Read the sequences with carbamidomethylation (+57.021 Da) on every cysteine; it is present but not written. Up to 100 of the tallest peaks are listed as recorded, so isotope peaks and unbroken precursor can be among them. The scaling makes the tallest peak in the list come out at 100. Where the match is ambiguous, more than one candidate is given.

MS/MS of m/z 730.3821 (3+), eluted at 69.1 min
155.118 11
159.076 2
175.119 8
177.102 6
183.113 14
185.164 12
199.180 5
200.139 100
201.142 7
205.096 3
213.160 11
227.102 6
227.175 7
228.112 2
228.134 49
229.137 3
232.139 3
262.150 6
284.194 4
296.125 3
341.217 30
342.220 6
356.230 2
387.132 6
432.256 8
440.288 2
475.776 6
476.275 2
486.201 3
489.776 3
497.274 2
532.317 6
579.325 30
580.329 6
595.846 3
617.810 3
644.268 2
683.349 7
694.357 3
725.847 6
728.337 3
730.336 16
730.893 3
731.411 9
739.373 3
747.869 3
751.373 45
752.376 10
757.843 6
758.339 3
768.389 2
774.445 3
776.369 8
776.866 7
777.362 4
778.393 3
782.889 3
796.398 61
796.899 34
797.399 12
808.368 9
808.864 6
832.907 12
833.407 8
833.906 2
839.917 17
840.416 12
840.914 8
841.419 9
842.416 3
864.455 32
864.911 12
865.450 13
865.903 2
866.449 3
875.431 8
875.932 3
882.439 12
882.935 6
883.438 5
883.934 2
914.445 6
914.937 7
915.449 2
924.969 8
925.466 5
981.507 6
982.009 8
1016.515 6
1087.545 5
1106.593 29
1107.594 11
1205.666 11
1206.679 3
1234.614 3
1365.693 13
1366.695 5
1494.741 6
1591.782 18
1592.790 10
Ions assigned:
int. AS	159.076
y1	175.119
int. FG-28	177.102
int. LV-28	185.164
int. IL-28	199.180
a2	200.139
a2 iso1	201.142
int. FG	205.096
int. LV	213.160
int. PE	227.102
int. IL	227.175
b2	228.134
b2 iso1	229.137
y2	262.150
int. LVA	284.194
b3	341.217
b3 iso1	342.220
int. K[GG]L	356.230
int. PEC	387.132
y4	432.256
b4	440.288
int. PECV	486.201
y5	579.325
y5 iso1	580.329
y11^2+	683.349
y6	694.357
int. PECVK[GG]	728.337
y12^2+	747.869
y7	751.373
y7 iso1	752.376
y13^2+	796.398
y13^2+ iso1	796.899
y13^2+ iso2	797.399
y14^2+	839.917
y14^2+ iso1	840.416
y14^2+ iso2	840.914
int. PECVK[GG]L	841.419
int. PECVK[GG]L iso1	842.416
y8	864.455
y15^2+	875.431
y15^2+ iso1	875.932
y16^2+	924.969
y16^2+ iso1	925.466
y17^2+	981.507
y17^2+ iso1	982.009
y9	1106.593
y9 iso1	1107.594
y10	1205.666
y10 iso1	1206.679
y11	1365.693
y11 iso1	1366.695
y12	1494.741
y13	1591.782
y13 iso1	1592.790
Match: NILVASPECVK[GG]LGDFGLSR - near certain, 99%
Mass error: -3.0 ppm | Backbone bonds with an ion: 16 of 18 | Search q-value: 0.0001 | Measured neutral mass: 2188.124 Da

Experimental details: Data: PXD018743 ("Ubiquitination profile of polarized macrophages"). Source species: Mus musculus. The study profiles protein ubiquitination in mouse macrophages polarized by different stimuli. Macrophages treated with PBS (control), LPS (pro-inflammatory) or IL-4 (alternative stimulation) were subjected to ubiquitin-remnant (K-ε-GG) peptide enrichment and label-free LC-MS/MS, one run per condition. Experimental condition: material: macrophages; treatment: lipopolysaccharide; extract: K-ε-GG ubiquitin remnant peptide enrichment. The peptides come from proteins digested with trypsin. The instrument in this experiment was Q Exactive; ions were fragmented by HCD.